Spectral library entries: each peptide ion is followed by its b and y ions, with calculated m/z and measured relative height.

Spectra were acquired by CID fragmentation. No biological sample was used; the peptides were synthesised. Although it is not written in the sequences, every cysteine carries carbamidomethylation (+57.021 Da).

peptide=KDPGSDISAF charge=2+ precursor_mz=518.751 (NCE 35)
(166.086,32) (y1)
(237.123,12) (y2)
(244.129,10) (b2)
(324.155,11) (y3)
(357.177,2) (b7^2)
(398.203,2) (b4)
(400.693,2) (b8^2)
(436.211,19) (b9^2)
(437.239,5) (y4)
(485.235,9) (b5)
(552.266,4) (y5)
(600.262,6) (b6)
(639.298,1) (y6)
(696.320,2) (y7)
(713.346,36) (b7)
(793.373,40) (y8)
(800.378,27) (b8)
(871.416,100) (b9)

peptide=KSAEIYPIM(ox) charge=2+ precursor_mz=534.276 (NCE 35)
(166.053,19) (y1)
(216.134,2) (b2)
(279.137,6) (y2)
(287.171,1) (b3)
(376.190,100) (y3)
(395.211,3) (b7^2)
(416.214,5) (b4)
(529.298,6) (b5)
(539.253,25) (y4)
(652.337,4) (y5)
(692.361,93) (b6)
(789.414,2) (b7)
(902.498,79) (b8)

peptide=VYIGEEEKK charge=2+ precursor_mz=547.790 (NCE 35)
(263.139,41) (b2)
(275.208,14) (y2)
(331.671,4) (y5^2)
(376.223,5) (b3)
(404.250,3) (y3)
(416.724,30) (y7^2)
(433.245,1) (b4)
(474.737,8) (b8^2)
(498.256,27) (y8^2)
(533.293,8) (y4)
(562.287,1) (b5)
(662.336,8) (y5)
(691.330,2) (b6)
(719.357,72) (y6)
(820.372,18) (b7)
(832.441,100) (y7)
(948.467,5) (b8)
(995.504,6) (y8)

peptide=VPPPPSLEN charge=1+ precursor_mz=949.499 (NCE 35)
(559.272,4) (y5)
(656.325,10) (y6)
(688.403,4) (b7)
(753.378,100) (y7)
(817.445,7) (b8)
(850.430,24) (y8)

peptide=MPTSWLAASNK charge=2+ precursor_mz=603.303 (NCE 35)
(229.101,5) (b2)
(261.156,5) (y2)
(330.148,13) (b3)
(348.188,19) (y3)
(395.216,3) (y7^2)
(417.180,5) (b4)
(419.225,23) (y4)
(489.256,7) (y9^2)
(490.262,35) (y5)
(537.783,100) (y10^2)
(716.344,13) (b6)
(787.381,9) (b7)
(789.425,34) (y7)
(858.418,12) (b8)
(876.457,31) (y8)
(945.450,2) (b9)
(977.505,38) (y9)
(1059.493,4) (b10)
(1074.558,35) (y10)